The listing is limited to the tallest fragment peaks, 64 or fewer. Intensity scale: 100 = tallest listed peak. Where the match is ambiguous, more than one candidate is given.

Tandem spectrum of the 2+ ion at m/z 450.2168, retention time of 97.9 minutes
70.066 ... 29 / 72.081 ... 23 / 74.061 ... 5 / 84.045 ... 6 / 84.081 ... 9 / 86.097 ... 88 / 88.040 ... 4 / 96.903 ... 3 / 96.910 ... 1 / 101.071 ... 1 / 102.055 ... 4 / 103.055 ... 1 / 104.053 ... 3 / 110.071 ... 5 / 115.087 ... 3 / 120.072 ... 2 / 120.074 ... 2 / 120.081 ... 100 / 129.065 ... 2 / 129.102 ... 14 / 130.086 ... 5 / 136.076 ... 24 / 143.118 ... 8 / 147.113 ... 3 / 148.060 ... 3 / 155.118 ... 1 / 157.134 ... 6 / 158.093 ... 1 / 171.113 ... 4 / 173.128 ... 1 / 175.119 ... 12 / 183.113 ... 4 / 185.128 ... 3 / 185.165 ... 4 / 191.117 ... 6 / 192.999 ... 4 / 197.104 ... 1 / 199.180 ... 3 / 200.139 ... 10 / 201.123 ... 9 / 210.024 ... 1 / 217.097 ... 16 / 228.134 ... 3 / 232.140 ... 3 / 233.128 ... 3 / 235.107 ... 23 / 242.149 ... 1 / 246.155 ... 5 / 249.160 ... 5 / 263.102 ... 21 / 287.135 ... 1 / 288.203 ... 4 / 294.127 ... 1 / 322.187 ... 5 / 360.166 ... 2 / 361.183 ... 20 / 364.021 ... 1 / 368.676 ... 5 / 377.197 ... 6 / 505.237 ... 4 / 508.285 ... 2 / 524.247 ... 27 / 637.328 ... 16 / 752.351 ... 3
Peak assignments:
| m/z | ion |
|---|---|
| 175.12 | y1 +R |
| 232.14 | y2 +G |
| 524.25 | y4 +EY |
| 752.35 | y6 +EV |
| 505.24 | b4 |
| 158.09 | y1-NH3 |
| 72.08 | immonium V |
| 84.05 | immonium E-H2O |
| 102.06 | immonium E |
| 120.08 | immonium F |
| 136.08 | immonium Y |
Best hit: FEVEYGR (high, 95%)
Mods: none | Calculated mass: 898.4185 Da | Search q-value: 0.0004 | Residues the ladder does not order: E2-V3

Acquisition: Digestion of the proteins employed trypsin. Instrument used: Q Exactive. Fragmentation used: HCD.